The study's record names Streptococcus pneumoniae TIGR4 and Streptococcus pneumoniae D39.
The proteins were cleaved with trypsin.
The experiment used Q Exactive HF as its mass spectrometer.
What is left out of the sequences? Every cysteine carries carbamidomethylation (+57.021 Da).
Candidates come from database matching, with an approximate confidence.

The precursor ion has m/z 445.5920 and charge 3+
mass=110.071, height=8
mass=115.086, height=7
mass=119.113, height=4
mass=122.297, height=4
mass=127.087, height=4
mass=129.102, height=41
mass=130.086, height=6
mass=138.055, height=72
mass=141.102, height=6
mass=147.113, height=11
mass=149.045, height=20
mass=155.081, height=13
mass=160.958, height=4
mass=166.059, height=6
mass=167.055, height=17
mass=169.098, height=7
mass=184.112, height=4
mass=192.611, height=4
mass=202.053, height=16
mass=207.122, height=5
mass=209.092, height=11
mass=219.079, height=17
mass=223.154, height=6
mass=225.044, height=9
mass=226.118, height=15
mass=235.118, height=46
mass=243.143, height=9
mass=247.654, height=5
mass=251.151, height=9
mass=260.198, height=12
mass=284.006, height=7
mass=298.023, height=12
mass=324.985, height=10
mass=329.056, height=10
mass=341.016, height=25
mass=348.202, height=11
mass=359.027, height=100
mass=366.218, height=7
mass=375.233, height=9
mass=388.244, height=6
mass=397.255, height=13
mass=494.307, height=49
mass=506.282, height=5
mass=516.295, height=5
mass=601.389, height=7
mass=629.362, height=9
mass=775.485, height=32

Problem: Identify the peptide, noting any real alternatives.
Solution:
#1 AM[Oxidation]VNKPALPHLK	very high, 99%

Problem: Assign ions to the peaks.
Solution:
110.071: imm(H)
129.102: y1-H2O
130.086: y1-NH3
147.113: y1
155.081: b2-CH4SO
219.079: b2
247.654: y4^2
260.198: y2
348.202: internal-LPH
388.244: y7^2
397.255: y3
494.307: y4
516.295: internal-PALPH
775.485: y7

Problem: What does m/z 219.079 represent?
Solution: Ion: b2. m/z: 219.079. Corresponds to the first 2 residues (AM), charge 1+.

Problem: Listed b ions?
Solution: b2.

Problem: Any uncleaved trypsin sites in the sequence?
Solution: No.

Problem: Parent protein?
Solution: Elongation factor Ts (tsf, Q04HW4, Streptococcus pneumoniae), residues 221 to 232.